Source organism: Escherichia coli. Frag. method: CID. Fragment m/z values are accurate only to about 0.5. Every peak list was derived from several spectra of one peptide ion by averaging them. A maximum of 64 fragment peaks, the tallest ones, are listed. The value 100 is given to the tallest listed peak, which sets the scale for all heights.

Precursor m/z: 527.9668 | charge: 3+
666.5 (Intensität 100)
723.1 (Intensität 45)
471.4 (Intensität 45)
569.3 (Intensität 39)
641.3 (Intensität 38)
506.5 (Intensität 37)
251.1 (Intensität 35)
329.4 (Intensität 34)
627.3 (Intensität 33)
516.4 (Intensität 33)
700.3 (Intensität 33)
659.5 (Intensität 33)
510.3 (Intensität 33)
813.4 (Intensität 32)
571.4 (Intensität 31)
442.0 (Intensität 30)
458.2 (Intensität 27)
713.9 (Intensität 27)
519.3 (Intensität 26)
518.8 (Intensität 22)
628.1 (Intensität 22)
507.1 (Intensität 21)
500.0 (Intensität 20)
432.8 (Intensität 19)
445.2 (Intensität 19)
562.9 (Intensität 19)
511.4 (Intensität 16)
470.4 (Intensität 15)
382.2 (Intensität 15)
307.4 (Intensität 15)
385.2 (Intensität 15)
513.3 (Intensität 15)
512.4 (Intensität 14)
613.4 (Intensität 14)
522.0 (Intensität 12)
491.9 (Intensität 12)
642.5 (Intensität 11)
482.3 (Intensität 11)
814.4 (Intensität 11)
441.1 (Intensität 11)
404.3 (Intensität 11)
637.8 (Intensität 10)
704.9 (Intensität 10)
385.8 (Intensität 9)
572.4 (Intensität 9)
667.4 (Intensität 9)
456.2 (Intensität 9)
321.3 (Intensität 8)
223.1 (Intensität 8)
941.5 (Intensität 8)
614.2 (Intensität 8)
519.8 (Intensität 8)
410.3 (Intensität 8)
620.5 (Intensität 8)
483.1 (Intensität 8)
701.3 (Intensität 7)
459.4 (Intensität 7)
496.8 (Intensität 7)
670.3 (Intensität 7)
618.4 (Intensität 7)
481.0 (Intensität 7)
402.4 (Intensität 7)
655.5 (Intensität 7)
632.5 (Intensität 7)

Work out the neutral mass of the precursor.
1580.879 Da, from (m/z − 1.00728) × 3.

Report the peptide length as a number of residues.
It contains 14 residues.

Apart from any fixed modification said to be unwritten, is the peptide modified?
No modification to report.

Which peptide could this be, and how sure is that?
  HLGHPVKLEIEPGR, probability 0.99

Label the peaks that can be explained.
{"223.1": "a2 or b4 2+", "251.1": "b2", "321.3": "b6 2+", "385.2": "b7 2+", "432.8": "b8-H2O 2+", "442.0": "b8 2+", "445.2": "b4", "458.2": "y4", "459.4": "y4 iso1", "471.4": "y8 2+", "506.5": "b9 2+", "522.0": "precursor-H2O 3+", "562.9": "b10 2+", "569.3": "y10 2+", "571.4": "y5", "572.4": "y5 iso1", "618.4": "b11-H2O 2+", "627.3": "b11 2+", "637.8": "y11 2+", "641.3": "b6", "666.5": "y12 2+", "700.3": "y6", "701.3": "y6 iso1", "713.9": "y13-H2O 2+", "723.1": "y13 2+", "813.4": "y7", "814.4": "y7 iso1", "941.5": "y8"}

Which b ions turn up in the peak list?
b2, b4, b6, b7, b8, b9, b10 and b11.

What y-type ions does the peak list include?
y4, y5, y6, y7, y8, y10, y11, y12 and y13.